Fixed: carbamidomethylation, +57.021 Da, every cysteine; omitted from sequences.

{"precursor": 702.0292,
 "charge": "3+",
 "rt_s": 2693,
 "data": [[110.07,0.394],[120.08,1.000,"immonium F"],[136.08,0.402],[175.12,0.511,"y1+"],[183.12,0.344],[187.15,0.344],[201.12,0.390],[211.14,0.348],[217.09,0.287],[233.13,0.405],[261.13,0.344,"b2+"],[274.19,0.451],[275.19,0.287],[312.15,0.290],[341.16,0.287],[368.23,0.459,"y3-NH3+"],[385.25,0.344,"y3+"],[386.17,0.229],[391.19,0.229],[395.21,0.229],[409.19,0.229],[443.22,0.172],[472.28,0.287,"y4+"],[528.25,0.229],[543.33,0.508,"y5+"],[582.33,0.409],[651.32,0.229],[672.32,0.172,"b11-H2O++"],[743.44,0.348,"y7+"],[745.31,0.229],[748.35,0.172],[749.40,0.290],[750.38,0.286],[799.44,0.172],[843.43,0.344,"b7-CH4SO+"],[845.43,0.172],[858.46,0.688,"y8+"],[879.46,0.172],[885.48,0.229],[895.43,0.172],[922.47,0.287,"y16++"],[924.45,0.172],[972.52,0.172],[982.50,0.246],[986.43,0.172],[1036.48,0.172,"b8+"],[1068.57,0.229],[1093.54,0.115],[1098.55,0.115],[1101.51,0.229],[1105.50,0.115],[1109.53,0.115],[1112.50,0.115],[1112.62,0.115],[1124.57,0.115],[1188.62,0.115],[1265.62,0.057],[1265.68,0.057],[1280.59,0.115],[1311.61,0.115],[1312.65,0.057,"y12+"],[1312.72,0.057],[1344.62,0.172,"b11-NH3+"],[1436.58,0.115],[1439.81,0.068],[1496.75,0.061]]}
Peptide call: M(+15.99)LDFIRDEPLDSLASPIR - near certain, 99%
Modifications: oxidation on M1; Elemental formula: C92H150N24O30S; Precursor error: -0.6 ppm; Explained intensity: 34%; Bond coverage: 9 of 17; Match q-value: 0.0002; Source protein: Maestro heat like repeat family member 2B (MROH2B, G1U8H3); Location: 786-803; Protein's organism: Oryctolagus cuniculus; Stretches of unproven order: M1-L2, D3-R6, D7-E8, P9-L10, S12-L13, P16-I17

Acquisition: The sample comes from Oryctolagus cuniculus cuniculus. The study asks whether 18 generations of selection for daily growth in a paternal rabbit line changed seminal traits, seminal plasma and sperm proteome, and fertility, comparing two groups re-derived from vitrified embryos. This dataset is the spectral library for spermatozoon membrane proteins, built from a pool of all membrane samples. Experimental condition: strain: paternal line R; material: spermatozoa. Protease: trypsin. The experiment used TripleTOF 5600 as its mass spectrometer.